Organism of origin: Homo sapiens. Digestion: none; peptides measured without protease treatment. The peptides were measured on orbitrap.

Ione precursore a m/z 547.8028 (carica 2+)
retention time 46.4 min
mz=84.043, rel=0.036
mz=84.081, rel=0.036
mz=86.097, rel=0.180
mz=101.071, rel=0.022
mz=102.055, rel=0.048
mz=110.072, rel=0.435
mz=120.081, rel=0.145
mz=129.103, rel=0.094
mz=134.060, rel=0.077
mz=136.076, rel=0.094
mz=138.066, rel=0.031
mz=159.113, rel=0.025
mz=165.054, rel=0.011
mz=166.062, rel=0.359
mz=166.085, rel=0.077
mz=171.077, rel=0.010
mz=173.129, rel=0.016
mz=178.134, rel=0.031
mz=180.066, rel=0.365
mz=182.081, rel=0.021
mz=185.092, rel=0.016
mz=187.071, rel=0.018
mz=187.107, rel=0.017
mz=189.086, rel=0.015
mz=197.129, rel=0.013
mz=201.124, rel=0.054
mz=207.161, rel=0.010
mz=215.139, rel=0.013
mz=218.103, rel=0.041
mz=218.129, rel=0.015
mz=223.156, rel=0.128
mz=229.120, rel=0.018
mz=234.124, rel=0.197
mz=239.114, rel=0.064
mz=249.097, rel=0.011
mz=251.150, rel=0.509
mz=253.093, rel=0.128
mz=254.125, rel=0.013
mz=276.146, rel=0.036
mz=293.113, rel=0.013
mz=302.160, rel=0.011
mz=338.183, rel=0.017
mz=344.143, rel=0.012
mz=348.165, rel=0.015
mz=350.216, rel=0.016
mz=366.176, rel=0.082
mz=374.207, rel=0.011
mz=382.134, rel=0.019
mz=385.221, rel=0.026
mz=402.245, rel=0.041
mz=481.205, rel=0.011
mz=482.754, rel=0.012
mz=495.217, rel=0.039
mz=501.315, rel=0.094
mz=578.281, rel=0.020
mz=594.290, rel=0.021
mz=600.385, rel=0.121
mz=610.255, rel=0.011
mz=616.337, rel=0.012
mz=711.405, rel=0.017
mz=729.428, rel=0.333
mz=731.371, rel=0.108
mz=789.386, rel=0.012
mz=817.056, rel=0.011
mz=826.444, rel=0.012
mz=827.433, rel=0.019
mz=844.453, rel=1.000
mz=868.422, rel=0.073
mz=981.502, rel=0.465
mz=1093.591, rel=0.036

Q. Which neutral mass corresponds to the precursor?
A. 1093.591 Da, which is the difference m/z − 1.00728 multiplied by 2.

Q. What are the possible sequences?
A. IHDEVVNRL (0.99)

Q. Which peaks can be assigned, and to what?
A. 402.245 [y(3)] | 501.315 [y(4)] | 600.385 [y(5)] | 729.428 [y(6)] | 844.453 [y(7)] | 981.502 [y(8)] | 251.150 [b(2)] | 366.176 [b(3)] | 495.217 [b(4)] | 594.290 [b(5)] | 385.221 [y(3)-NH3] | 711.405 [y(6)-H2O] | 826.444 [y(7)-H2O] | 827.433 [y(7)-NH3] | 482.754 [y(8)-NH3²⁺] | 348.165 [b(3)-H2O] | 789.386 [b(7)-H2O] | 223.156 [a(2)] | 338.183 [a(3)] | 201.124 [internal EV-CO] | 229.120 [internal EV] | 253.093 [internal HD] | 344.143 [internal DEV] | 382.134 [internal HDE] | 481.205 [internal HDEV] | 84.043 [imm. E-H2O] | 86.097 [imm. L/I] | 102.055 [imm. E] | 110.072 [imm. H]

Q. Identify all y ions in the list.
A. y3, y4, y5, y6, y7 and y8.

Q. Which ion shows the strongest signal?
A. The peak at m/z 844.453 belongs to y(7), i.e. the last 7 residues (DEVVNRL), charge 1+.